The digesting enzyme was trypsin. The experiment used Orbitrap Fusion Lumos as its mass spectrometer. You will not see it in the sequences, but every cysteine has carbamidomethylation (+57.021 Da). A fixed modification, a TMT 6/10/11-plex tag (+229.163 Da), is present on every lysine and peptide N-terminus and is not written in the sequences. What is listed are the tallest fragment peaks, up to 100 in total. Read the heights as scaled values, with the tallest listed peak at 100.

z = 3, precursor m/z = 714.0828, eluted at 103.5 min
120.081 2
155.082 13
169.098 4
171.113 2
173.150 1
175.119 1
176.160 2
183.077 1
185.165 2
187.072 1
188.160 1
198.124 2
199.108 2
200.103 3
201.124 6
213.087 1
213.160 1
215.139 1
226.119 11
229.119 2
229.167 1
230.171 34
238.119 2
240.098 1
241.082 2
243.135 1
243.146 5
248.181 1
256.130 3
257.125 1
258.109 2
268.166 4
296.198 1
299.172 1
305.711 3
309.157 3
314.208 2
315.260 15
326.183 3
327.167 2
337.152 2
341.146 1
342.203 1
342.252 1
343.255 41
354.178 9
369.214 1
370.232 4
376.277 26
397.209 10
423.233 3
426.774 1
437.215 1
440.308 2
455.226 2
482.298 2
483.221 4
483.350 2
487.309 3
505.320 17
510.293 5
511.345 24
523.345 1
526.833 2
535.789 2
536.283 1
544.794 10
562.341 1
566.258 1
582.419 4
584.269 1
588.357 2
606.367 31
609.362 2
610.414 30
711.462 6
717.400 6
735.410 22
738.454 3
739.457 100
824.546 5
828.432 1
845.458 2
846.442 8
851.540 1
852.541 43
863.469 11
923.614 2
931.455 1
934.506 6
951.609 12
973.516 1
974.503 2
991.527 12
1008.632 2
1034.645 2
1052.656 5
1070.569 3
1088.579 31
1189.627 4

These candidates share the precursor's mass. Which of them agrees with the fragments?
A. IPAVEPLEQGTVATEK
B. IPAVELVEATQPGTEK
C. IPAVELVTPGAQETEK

C fits best. Matching b and y ions: 8 for A, 11 for B and 18 for C.

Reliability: 0.99
Labelled peaks: internal PG (155.082) | internal PA (169.098) | internal AV (171.113) | internal LV-CO (185.165) | internal TP (199.108) | internal AQ (200.103) | internal VT (201.124) | internal LV (213.160) | internal EL-CO (215.139) | internal PGA (226.119) | internal VE (229.119) | intact tag (230.171) | internal TPG-H2O (238.119) | internal QE-H2O (240.098) | internal EL (243.135) | internal TPG (256.130) | internal GAQ (257.125) | internal QE (258.109) | internal PAV (268.166) | internal LVT-H2O (296.198) | internal LVT (314.208) | a1 (315.260) | internal TPGA (327.167) | internal VEL (342.203) | b1 (343.255) | internal PGAQ (354.178) | y1 (376.277) | internal PAVE (397.209) | y5-H2O²⁺ (423.233) | b2 (440.308) | internal PGAQE (483.221) | a3 (483.350) | y2-H2O (487.309) | y2 (505.320) | internal PAVEL (510.293) | b3 (511.345) | y8-H2O²⁺ (535.789) | y8-NH3²⁺ (536.283) | y8²⁺ (544.794) | a4 (582.419) | internal PGAQET (584.269) | y3-H2O (588.357) | y3 (606.367) | internal PAVELV (609.362) | b4 (610.414) | a5 (711.462) | y4-H2O (717.400) | y4 (735.410) | b5 (739.457) | a6 (824.546) | y5-H2O (845.458) | y5-NH3 (846.442) | b6 (852.541) | y5 (863.469) | a7 (923.614) | y6 (934.506) | b7 (951.609) | y7-H2O (973.516) | y7-NH3 (974.503) | y7 (991.527) | b8-H2O (1034.645) | b8 (1052.656) | y8-H2O (1070.569) | y8 (1088.579) | y9 (1189.627)